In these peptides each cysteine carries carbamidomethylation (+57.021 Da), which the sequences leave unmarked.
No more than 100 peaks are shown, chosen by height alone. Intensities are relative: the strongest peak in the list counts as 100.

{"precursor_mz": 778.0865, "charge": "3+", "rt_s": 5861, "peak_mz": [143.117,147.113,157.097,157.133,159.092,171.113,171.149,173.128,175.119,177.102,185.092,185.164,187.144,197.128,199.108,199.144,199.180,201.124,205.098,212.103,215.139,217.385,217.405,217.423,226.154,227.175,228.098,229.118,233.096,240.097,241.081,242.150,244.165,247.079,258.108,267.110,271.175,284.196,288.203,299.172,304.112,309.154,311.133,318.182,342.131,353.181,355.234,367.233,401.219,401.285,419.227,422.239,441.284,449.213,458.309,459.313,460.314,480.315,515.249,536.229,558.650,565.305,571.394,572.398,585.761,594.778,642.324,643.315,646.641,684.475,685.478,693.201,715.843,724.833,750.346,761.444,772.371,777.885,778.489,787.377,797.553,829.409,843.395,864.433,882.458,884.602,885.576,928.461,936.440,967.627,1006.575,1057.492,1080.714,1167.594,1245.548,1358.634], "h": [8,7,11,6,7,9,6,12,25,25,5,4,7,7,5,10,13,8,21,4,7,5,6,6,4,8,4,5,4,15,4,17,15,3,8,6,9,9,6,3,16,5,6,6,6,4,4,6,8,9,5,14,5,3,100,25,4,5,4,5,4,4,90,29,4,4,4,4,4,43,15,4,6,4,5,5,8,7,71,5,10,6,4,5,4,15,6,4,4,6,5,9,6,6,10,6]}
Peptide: EQAQQTHHEVLM(ox)SLILGLLR
Estimated confidence: high, 99%
Modifications: oxidation on M12
Formula: C101H170N30O31S
Precursor error: +0.3 ppm
Bonds covered: 10 of 19
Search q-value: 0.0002
Stretches of unproven order: E1-Q2, A3-V10, L11-M12
Explained peaks:
y4+ 458.309
y5+ 571.394
y6+ 684.475
y5+ iso1 572.398
y4+ iso1 459.313
y1+ 175.119
y8+ 884.602
y6+ iso1 685.478
b2-H2O+ 240.097
LI-CO internal 199.180
SL-CO internal 173.128
y7+ 797.553
y2-NH3+ 271.175
LG internal 171.113
ILG internal 284.196
y3+ 401.285
SL internal 201.124
LG-CO internal 143.117
b2+ 258.108
LI internal 227.175
b3-H2O+ 311.133
y2+ 288.203
y10-CH4SO+ 1080.714
HE internal 267.110
y9-CH4SO+ 967.627
EV internal 229.118
b9-H2O++ 536.229
y4-NH3+ 441.284
b10++ 594.778
b12++ 724.833
b2-NH3+ 241.081
b10-H2O++ 585.761
y4+ iso2 460.314

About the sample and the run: The sample was prepared from Bos taurus. The sample: material: anterior pituitary; time: 21 weeks of age. Proteins were subjected to digestion with trypsin. The instrument in this experiment was Q Exactive HF; ions were fragmented by HCD.